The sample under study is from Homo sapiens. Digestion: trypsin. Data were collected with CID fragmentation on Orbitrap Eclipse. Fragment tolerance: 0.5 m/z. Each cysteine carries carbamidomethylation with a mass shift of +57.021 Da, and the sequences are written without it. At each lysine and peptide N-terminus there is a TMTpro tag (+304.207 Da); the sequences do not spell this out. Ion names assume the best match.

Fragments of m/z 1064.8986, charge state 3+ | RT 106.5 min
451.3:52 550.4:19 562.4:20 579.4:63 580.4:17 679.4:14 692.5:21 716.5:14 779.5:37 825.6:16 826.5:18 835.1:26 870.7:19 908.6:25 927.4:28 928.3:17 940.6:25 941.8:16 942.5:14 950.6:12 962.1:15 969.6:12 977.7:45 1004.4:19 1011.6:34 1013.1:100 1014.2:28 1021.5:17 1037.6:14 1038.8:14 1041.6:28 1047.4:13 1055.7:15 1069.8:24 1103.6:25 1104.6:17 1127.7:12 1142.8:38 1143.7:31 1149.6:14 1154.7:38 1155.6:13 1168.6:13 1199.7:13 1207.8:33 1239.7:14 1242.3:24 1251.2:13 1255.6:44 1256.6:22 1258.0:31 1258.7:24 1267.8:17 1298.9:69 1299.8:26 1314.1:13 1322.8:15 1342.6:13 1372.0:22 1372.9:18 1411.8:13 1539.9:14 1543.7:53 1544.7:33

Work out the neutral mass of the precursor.
3191.674 Da, from (m/z − 1.00728) × 3.

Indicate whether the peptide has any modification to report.
No, nothing to report.

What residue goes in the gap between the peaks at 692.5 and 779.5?
A residue mass of 87.0, that of serine (S), matches the observed gap of 87.0.

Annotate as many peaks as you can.
451.3 -> y1 | 579.4 -> y2 | 692.5 -> y3 | 779.5 -> y4 | 908.6 -> y5 | 1055.7 -> y6 | 1168.6 -> y7 | 1239.7 -> y8 | 825.6 -> y12++ | 969.6 -> y15++ | 927.4 -> b5 | 1255.6 -> b8 | 1342.6 -> b9 | 1543.7 -> b11 | 977.7 -> b15++ | 1013.1 -> b16++ | 1069.8 -> b17++ | 1142.8 -> b18++ | 1207.8 -> b19++ | 1251.2 -> b20++ | 1372.0 -> b22++ | 562.4 -> y2-NH3 | 1242.3 -> b20-H2O++ | 1298.9 -> b21-H2O++ | 580.4 -> y2 iso1 | 928.3 -> b5 iso1 | 1256.6 -> b8 iso1 | 1544.7 -> b11 iso1

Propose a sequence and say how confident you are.
MSEFQSQISSNPELAAIFESIQK
Match confidence: 0.99

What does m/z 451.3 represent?
The ion at m/z 451.3 is y1, corresponding to the last residue (K), charge 1+.

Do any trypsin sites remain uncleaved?
None present.

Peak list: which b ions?
b5, b8, b9, b11, b15, b16, b17, b18, b19, b20 and b22.